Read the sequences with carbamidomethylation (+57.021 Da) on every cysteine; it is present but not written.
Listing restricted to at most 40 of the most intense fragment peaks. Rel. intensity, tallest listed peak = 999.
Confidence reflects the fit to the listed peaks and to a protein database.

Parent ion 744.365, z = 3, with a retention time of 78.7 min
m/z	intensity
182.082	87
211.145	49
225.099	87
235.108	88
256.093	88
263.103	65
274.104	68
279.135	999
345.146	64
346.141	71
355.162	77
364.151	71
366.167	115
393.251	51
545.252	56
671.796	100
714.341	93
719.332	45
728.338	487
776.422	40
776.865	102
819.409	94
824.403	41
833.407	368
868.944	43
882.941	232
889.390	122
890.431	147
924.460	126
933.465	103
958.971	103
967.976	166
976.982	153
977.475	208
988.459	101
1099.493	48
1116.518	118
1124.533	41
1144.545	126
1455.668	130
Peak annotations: 182.08 = y_1+; 279.14 = y_2+; 366.17 = y_3+; 776.42 = y_7+; 225.10 = b_2+; 671.80 = b_13++; 1455.67 = b_14+; 728.34 = b_14++; 776.87 = b_15++; 833.41 = b_16++; 882.94 = b_17++; 933.47 = b_18++; 976.98 = b_19++; 719.33 = b_14-H2O++; 824.40 = b_16-H2O++; 924.46 = b_18-H2O++; 967.98 = b_19-H2O++; 211.15 = int IP; 977.48 = b_19++ M+1
Potential peptides:
- HSGSDMVQAERSGIPIVTSPY - high, 90%
Monoisotopic mass: 2230.0688 Da
Share of listed intensity explained: 68%
Cleavages seen: 9 of 20
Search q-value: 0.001
Taxon: Homo sapiens
Observed mass: 2230.073 Da
Order taken from the database: H1-S2, G3-G13

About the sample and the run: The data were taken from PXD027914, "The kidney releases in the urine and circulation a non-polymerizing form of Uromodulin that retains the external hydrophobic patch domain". The biological material was derived from Homo sapiens. Experimental condition: method: Orbitrap Fusion Lumos, chymotrypsin digest, EThcD. Peptides were generated by digestion with chymotrypsin. The data were collected using HCD fragmentation.